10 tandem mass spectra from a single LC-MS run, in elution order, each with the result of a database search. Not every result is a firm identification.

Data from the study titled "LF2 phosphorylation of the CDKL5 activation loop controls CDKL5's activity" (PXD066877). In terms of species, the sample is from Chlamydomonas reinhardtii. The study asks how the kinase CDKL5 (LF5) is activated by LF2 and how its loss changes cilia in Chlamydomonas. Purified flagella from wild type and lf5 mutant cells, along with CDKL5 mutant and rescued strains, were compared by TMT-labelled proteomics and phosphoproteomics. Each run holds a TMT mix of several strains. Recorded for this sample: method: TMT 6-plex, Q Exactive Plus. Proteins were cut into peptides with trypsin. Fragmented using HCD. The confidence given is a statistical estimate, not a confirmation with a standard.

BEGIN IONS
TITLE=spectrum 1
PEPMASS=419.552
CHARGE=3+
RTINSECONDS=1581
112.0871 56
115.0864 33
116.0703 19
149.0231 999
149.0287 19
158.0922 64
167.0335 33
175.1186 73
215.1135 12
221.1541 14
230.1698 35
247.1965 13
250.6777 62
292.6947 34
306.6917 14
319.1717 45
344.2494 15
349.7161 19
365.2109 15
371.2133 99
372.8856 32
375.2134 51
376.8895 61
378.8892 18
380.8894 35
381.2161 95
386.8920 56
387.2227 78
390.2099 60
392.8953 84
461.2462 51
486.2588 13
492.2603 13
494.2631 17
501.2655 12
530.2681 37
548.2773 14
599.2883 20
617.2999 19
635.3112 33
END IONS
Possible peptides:
1. (+229.16)-RRS(+79.97)SAASGR, probability 65%
2. (+229.16)-RRSS(+79.97)AASGR, probability 35%
Assignments for the leading candidate: 175.1186: y1, 319.1717: y3, 390.2099: y4, 461.2462: y5, 548.2773: y6, 158.0922: y1-NH3, 215.1135: y2-NH3, 530.2681: y6-H2O, 617.2999: y7-H3PO4, 349.7161: b4-H3PO4++, 386.8920: precursor-H3PO4+++, 112.0871: imm. R-NH3, 230.1698: intact tag, 387.2227: precursor-H3PO4+++ 13C

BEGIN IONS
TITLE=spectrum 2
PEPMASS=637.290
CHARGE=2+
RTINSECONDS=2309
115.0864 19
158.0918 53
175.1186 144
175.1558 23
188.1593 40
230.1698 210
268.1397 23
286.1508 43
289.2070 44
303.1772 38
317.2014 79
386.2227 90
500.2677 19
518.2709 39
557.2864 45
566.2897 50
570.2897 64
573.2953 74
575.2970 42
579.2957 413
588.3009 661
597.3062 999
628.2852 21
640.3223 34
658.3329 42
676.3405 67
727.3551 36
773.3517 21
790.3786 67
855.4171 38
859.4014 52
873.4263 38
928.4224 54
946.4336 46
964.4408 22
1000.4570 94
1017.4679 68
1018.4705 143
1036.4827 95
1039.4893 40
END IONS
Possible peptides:
1. (+229.16)-SS(+79.97)NGTSQQR, probability 98%
Assignments: 175.1186: y1, 303.1772: y2, 518.2709: y4, 676.3405: y6, 790.3786: y7, 317.2014: b1, 158.0918: y1-NH3, 286.1508: y2-NH3, 773.3517: y7-NH3, 859.4014: y8-H3PO4, 386.2227: b2-H3PO4, 500.2677: b3-H3PO4, 557.2864: b4-H3PO4, 658.3329: b5-H3PO4, 873.4263: b7-H3PO4, 289.2070: a1, 588.3009: precursor-H3PO4++, 628.2852: precursor-H2O++, 230.1698: intact tag

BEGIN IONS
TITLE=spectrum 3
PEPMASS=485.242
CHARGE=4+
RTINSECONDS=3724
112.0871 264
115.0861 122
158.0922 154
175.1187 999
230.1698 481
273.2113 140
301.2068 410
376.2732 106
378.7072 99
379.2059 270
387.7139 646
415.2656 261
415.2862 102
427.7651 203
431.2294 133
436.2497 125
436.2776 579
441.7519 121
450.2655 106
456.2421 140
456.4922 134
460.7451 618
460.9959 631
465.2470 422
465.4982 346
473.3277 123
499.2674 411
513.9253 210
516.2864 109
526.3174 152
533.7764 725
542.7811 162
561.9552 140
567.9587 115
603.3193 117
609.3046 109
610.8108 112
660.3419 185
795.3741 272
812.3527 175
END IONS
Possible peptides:
1. (+229.16)-APQAREDS(+79.97)PGSTTRR, probability 99%
Assignments: 175.1187: y1, 387.7139: y7++, 301.2068: b1, 526.3174: b3, 441.7519: b6++, 499.2674: b7++, 158.0922: y1-NH3, 516.2864: y4-NH3, 603.3193: y5-NH3, 660.3419: y6-NH3, 378.7072: y7-H2O++, 533.7764: b8-H3PO4++, 610.8108: b10-H3PO4++, 273.2113: a1, 460.7451: precursor-H3PO4++++, 112.0871: imm. R-NH3, 230.1698: intact tag, 460.9959: precursor-H3PO4++++ 13C

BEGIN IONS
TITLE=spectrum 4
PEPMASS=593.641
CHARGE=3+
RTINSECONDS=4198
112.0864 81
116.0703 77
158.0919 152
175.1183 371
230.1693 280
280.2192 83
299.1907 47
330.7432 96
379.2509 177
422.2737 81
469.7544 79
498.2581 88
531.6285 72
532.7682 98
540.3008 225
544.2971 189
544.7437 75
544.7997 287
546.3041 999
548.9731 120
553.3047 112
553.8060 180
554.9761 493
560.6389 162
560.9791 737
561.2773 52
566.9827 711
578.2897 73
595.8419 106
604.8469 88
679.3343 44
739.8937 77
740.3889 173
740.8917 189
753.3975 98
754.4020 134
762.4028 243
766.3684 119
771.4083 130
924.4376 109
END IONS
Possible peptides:
1. (+229.16)-K(+229.16)TS(+79.97)GTSTSATGSR, probability 80%
2. (+229.16)-K(+229.16)T(+79.97)SGTSTSATGSR, probability 20%
Assignments for the leading candidate: 175.1183: y1, 578.2897: y6, 679.3343: y7, 766.3684: y8, 924.4376: y10, 158.0919: y1-NH3, 379.2509: b3-H3PO4++, 595.8419: b8-H3PO4++, 560.9791: precursor-H3PO4+++, 112.0864: imm. R-NH3, 230.1693: intact tag

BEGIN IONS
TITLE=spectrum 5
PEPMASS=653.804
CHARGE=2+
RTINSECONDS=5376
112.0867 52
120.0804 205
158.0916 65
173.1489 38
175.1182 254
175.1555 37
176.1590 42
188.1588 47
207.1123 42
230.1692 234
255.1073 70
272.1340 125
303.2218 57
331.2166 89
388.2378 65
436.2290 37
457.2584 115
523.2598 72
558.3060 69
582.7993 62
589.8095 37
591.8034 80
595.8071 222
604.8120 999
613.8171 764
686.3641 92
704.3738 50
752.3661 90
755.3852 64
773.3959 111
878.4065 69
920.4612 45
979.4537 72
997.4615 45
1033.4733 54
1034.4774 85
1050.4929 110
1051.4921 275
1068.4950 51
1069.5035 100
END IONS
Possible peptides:
1. (+229.16)-TGS(+79.97)TQSFNR, probability 98%
Assignments: 175.1182: y1, 436.2290: y3, 523.2598: y4, 752.3661: y6, 331.2166: b1, 388.2378: b2, 158.0916: y1-NH3, 272.1340: y2-NH3, 878.4065: y8-H3PO4, 457.2584: b3-H3PO4, 558.3060: b4-H3PO4, 686.3641: b5-H3PO4, 773.3959: b6-H3PO4, 920.4612: b7-H3PO4, 303.2218: a1, 604.8120: precursor-H3PO4++, 112.0867: imm. R-NH3, 120.0804: imm. F, 230.1692: intact tag

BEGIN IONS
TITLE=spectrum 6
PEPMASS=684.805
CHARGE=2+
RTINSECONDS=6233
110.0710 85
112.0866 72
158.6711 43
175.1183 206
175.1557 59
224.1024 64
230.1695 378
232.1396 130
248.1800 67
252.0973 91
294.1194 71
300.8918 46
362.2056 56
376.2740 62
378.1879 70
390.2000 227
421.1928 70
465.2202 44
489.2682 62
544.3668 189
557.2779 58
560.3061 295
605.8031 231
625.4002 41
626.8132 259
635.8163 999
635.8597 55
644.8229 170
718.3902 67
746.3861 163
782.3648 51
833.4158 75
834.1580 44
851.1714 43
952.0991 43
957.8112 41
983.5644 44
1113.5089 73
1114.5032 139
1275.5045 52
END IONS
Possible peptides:
1. (+229.16)-C(+57.02)VAWSHS(+79.97)GR, probability 98%
Assignments: 175.1183: y1, 232.1396: y2, 390.2000: b1, 489.2682: b2, 560.3061: b3, 746.3861: b4, 833.4158: b5, 782.3648: y7-H3PO4, 362.2056: a1, 718.3902: a4, 635.8163: precursor-H3PO4++, 110.0710: imm. H, 112.0866: imm. R-NH3, 230.1695: intact tag

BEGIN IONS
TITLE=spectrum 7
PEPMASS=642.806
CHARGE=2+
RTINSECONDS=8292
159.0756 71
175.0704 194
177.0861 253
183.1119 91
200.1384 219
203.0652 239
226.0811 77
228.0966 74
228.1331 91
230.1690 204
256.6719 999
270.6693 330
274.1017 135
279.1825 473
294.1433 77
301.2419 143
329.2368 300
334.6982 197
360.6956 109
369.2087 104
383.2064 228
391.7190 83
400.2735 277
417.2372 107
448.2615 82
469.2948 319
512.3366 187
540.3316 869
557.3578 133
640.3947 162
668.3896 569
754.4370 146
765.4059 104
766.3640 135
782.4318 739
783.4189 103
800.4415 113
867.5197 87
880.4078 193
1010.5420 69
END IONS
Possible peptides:
1. (+229.16)-VAS(+79.97)AQNIDSA, probability 99%
Assignments: 177.0861: y2, 329.2368: b1, 400.2735: b2, 766.3640: b5, 880.4078: b6, 159.0756: y2-H2O, 274.1017: y3-H2O, 469.2948: b3-H3PO4, 540.3316: b4-H3PO4, 668.3896: b5-H3PO4, 782.4318: b6-H3PO4, 1010.5420: b8-H3PO4, 301.2419: a1, 175.0704: int DS-CO, 200.1384: int NI-CO, 203.0652: int DS, 228.1331: int NI, 230.1690: intact tag

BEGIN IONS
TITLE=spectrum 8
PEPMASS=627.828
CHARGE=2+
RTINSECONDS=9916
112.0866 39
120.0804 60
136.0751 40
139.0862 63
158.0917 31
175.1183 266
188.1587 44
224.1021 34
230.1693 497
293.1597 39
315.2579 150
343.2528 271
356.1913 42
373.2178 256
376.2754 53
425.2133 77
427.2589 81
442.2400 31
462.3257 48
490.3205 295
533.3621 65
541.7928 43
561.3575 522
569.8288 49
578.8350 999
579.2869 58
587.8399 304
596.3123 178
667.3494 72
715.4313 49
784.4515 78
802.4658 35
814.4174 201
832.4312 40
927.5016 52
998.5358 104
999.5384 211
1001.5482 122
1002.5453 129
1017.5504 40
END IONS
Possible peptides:
1. (+229.16)-LFAPGS(+79.97)PTR, probability 99%
Assignments: 175.1183: y1, 373.2178: y3, 343.2528: b1, 490.3205: b2, 561.3575: b3, 715.4313: b5, 158.0917: y1-NH3, 356.1913: y3-NH3, 442.2400: y4-H3PO4, 596.3123: y6-H3PO4, 667.3494: y7-H3PO4, 814.4174: y8-H3PO4, 784.4515: b6-H3PO4, 315.2579: a1, 462.3257: a2, 533.3621: a3, 578.8350: precursor-H3PO4++, 112.0866: imm. R-NH3, 120.0804: imm. F, 230.1693: intact tag

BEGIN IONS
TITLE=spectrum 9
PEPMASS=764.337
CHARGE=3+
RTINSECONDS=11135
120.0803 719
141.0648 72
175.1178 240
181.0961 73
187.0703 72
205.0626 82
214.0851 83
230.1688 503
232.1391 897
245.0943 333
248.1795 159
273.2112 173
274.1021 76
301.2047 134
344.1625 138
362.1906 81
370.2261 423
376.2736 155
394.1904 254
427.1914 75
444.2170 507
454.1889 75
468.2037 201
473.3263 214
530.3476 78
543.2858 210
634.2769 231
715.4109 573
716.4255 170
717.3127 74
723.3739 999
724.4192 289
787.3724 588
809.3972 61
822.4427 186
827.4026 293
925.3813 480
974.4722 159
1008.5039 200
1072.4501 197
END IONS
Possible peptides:
1. (+229.16)-AS(+79.97)PSTGDFM(+15.99)GEVPM(+15.99)VPDGR, probability 99%
Assignments: 175.1178: y1, 232.1391: y2, 444.2170: y4, 543.2858: y5, 787.3724: y7, 394.1904: y7++, 301.2047: b1, 468.2037: b2, 925.3813: b7, 1072.4501: b8, 427.1914: y4-NH3, 723.3739: y7-CH4SO, 362.1906: y7-CH4SO++, 822.4427: y8-CH4SO, 1008.5039: y10-CH4SO, 370.2261: b2-H3PO4, 634.2769: b4-H2O, 827.4026: b7-H3PO4, 974.4722: b8-H3PO4, 273.2112: a1, 187.0703: int GE, 205.0626: int M(+15.99)G, 245.0943: int PM(+15.99), 274.1021: int TGD, 344.1625: int VPM(+15.99), 120.0803: imm. F, 230.1688: intact tag

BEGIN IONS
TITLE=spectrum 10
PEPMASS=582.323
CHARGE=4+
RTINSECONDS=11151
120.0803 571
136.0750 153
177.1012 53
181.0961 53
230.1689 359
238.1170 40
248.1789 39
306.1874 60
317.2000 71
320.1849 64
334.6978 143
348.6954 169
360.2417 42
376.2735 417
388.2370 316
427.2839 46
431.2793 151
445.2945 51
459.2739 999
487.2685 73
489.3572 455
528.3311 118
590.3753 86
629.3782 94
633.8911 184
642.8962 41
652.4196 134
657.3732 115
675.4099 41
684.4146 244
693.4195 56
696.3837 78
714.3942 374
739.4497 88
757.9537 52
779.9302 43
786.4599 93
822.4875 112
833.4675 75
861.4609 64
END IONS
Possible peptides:
1. (+229.16)-SAAPTGFTSK(+229.16)T(+79.97)SYLK(+229.16), probability 80%
2. (+229.16)-SAAPTGFTSK(+229.16)TS(+79.97)YLK(+229.16), probability 10%
3. (+229.16)-SAAPTGFTS(+79.97)K(+229.16)TSYLK(+229.16), probability 5%
Assignments for the leading candidate: 376.2735: y1, 489.3572: y2, 652.4196: y3, 739.4497: y4, 317.2000: b1, 388.2370: b2, 459.2739: b3, 657.3732: b5, 714.3942: b6, 861.4609: b7, 822.4875: y5-H3PO4, 590.3753: y6-H3PO4++, 633.8911: y7-H3PO4++, 684.4146: y8-H3PO4++, 757.9537: y9-H3PO4++, 786.4599: y10-H3PO4++, 696.3837: b6-H2O, 360.2417: a2, 431.2793: a3, 629.3782: a5, 833.4675: a7, 427.2839: int SK(+229.16)-H2O, 445.2945: int SK(+229.16), 120.0803: imm. F, 136.0750: imm. Y, 230.1689: intact tag